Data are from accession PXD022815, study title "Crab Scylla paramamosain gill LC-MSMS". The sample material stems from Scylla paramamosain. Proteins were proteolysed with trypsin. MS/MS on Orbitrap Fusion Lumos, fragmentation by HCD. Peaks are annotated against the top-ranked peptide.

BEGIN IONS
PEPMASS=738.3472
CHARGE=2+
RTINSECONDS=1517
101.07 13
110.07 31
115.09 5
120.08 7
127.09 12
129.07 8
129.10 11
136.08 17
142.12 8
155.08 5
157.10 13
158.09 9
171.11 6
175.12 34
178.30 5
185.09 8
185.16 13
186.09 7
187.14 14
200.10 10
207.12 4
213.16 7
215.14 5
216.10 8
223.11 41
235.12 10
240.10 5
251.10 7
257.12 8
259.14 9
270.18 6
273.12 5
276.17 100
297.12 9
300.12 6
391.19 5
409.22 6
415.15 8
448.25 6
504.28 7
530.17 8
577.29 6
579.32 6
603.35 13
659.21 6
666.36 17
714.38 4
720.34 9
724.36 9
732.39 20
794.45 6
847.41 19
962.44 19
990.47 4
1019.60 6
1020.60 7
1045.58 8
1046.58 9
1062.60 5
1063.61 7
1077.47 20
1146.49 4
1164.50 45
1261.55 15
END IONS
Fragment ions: 276.17 is y2, 1164.50 is y10, 175.12 is y1, 732.39 is y6, 1077.47 is y9, 962.44 is y8, 847.41 is y7, 1261.55 is y11, 187.14 is a2, 185.16 is internal-VL-CO, 603.35 is y5, 157.10 is internal-PS-CO, 158.09 is y1-NH3, 259.14 is y2-NH3, 415.15 is internal-PSDD, 530.17 is internal-PSDDD, 185.09 is internal-PS, 504.28 is y4, 213.16 is internal-VL, 300.12 is internal-PSD, 659.21 is internal-PSDDDE, 391.19 is y3, 215.14 is b2, 714.38 is y6-H2O, 1146.49 is y10-H2O
Best candidate: ITPSDDDEVLDTR - 99%
Mods: none | Precursor error: +0.8 ppm | Bonds covered: 11 of 12 | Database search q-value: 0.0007